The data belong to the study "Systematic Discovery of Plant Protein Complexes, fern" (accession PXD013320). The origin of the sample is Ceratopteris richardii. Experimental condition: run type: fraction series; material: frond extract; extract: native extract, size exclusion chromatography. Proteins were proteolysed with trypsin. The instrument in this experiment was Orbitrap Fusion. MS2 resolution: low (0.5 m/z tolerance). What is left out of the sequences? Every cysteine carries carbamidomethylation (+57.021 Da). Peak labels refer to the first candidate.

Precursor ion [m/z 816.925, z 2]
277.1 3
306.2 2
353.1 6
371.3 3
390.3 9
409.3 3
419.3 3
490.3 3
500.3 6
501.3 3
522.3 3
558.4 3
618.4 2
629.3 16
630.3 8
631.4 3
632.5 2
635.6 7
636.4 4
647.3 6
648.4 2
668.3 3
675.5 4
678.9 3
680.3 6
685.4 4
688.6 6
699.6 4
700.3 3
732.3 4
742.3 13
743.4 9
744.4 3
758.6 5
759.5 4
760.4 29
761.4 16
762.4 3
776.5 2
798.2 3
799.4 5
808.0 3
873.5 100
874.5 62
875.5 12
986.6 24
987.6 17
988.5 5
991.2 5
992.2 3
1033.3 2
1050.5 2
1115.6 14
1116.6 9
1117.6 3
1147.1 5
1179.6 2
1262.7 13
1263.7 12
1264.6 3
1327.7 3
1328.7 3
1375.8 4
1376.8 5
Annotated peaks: {"306.2": "y2 +MR", "419.3": "y3 +I", "618.4": "y6 +GAA", "675.5": "y7 +G", "776.5": "y8 +T", "873.5": "y9 +P", "986.6": "y10 +L", "1115.6": "y11 +E", "558.4": "y11^2", "1262.7": "y12 +F", "1375.8": "y13 +I", "371.3": "b3 +EQI", "647.3": "b5 +FE", "760.4": "b6 +L", "1327.7": "b13", "353.1": "b3-H2O", "500.3": "b4-H2O", "629.3": "b5-H2O", "742.3": "b6-H2O", "808.0": "prec-H2O^2", "648.4": "b5+i", "761.4": "b6+i", "874.5": "y9+i", "987.6": "y10+i", "1116.6": "y11+i", "1263.7": "y12+i", "1328.7": "b13+i"}
Shortlist:
- EQIFELPTGGAAIMR (prob. 0.99)
Mods: none
Backbone bonds with an ion: 10 of 14
Measured neutral mass: 1631.835 Da
Order taken from the database: E1-Q2, G10-A12, M14-R15